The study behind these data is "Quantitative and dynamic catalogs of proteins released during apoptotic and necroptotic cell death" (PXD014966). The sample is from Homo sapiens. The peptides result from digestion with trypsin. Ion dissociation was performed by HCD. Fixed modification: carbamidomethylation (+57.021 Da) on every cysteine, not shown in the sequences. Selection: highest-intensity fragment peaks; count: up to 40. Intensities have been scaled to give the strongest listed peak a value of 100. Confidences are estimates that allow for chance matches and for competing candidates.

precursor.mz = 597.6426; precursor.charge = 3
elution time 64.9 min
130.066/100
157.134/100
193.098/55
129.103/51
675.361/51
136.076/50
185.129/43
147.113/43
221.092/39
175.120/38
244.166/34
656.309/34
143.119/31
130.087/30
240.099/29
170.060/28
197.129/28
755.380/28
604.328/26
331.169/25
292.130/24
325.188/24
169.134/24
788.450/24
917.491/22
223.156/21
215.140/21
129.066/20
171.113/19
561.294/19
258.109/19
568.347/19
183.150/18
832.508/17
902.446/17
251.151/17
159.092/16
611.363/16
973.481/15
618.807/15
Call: ALEQLN(deam)GFELAGRPM(ox)K (98%)
Elemental formula: C78H127N21O25S | Error: +1.5 ppm | From protein: RNA-binding protein 39 (RBM39, Q14498) | Species: Homo sapiens | Order taken from the database: A1-L2, E3-L5, G7-F8, G12-M15
Fragment annotation: 147.113 = y(1)+; 604.328 = y(5)+; 675.361 = y(6)+; 788.450 = y(7)+; 917.491 = y(8)+; 561.294 = y(10)++; 618.807 = y(11)++; 185.129 = b(2)+; 129.103 = y(1)-H2O+; 130.087 = y(1)-NH3+; 611.363 = y(6)-CH4SO+; 157.134 = a(2)+